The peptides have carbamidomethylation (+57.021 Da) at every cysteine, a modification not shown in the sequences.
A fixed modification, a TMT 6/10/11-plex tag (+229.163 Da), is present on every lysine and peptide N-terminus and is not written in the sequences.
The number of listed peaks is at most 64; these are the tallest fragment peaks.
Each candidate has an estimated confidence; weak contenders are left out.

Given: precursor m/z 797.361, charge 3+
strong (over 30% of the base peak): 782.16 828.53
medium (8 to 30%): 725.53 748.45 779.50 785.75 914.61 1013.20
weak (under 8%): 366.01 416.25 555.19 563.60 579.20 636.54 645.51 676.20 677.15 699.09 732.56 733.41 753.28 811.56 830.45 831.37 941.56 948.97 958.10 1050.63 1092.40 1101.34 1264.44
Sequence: RYS[+79.9663]DPPTYCLPPASGQTNG (0.80); or RY[+79.9663]SDPPTYCLPPASGQTNG (0.15)
Species: Homo sapiens
Measured neutral mass: 2389.061 Da
Assigned peaks for the leading candidate:
  782.16 b10^2
  828.53 y9
  914.61 b13^2
  725.53 b9^2
  811.56 y9-NH3
  1050.63 b16^2
  831.37 b4
  645.51 b8^2
  958.10 b14^2
  948.97 b14-H2O^2
  941.56 y10

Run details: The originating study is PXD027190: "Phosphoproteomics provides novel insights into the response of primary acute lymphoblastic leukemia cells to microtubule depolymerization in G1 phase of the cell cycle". The sample was taken from Homo sapiens. The sample: strain: ALL-5 primary acute lymphoblastic leukemia cells; material: cells (G1 phase, elutriated); health: acute lymphoblastic leukemia; medium: Iscove's Modified Dulbecco's Medium with supplements; extract: phosphopeptide enriched (TiO2 and Fe-NTA). Proteolysis: trypsin. Acquisition instrument: Orbitrap Fusion Lumos. Fragment masses are of low resolution, good to about 0.5 m/z.